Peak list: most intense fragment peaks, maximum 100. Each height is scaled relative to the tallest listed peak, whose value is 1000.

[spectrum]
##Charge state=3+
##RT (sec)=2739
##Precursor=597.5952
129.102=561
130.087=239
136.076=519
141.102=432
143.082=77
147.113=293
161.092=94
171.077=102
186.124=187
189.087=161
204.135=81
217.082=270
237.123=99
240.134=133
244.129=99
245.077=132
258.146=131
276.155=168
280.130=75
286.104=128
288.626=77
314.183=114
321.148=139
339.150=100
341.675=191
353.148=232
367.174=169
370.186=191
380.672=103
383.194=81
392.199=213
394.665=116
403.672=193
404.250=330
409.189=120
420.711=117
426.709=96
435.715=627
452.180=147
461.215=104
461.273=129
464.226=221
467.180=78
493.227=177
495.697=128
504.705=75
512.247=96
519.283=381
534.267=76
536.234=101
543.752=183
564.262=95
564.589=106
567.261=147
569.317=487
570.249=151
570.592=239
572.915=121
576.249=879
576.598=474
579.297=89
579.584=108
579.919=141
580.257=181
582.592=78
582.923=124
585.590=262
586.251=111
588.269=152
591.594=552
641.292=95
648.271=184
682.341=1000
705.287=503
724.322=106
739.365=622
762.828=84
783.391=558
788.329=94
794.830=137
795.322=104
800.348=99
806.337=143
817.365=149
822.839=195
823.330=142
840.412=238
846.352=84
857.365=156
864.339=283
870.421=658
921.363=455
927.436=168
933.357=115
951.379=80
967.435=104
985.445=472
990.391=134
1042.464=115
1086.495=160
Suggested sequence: (+57.02)-KQM(+15.99)DETDSTYDKEK [possible, 45%] / K(+57.02)QM(+15.99)DETDSTYDKEK [possible, 45%]
The fragments leave the site open.
Measured neutral mass: 1789.764 Da
Explained peaks (best match):
682.341 y5
576.249 b4
870.421 y7
435.715 y7++
129.102 y1-H2O
783.391 y6
591.594 parent-H2O+++
136.076 Y immonium
705.287 b5
985.445 y8
921.363 b7
519.283 y4
404.250 y3
147.113 y1
217.082 int. TD
130.087 y1-NH3
353.148 b5++
392.199 y6++
822.839 b13++
403.672 b6++
341.675 y5++
186.124 b1
543.752 y9++
493.227 y8++
276.155 y2
189.087 int. ST
1086.495 y9
857.365 b7-CH4SO
452.180 b7-H2O++
806.337 b6
990.391 b8-H2O
245.077 int. DE
258.146 y2-H2O
495.697 b8-H2O++
394.665 b6-H2O++
314.183 b2
967.435 y8-H2O
461.215 b3
171.077 int. ST-H2O
536.234 int. YDKE
244.129 int. DK
426.709 y7-H2O++
512.247 b4-CH4SO
641.292 b5-CH4SO
788.329 b6-H2O
161.092 int. ST-CO
383.194 y6-H2O++
467.180 int. DSTY
288.626 b4++
504.705 b8++

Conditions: Conditions of this sample: organism: Synechococcus; treatment: cyanophage infection. Protein digestion was performed with trypsin. Note that the data were acquired on Q Exactive with HCD fragmentation.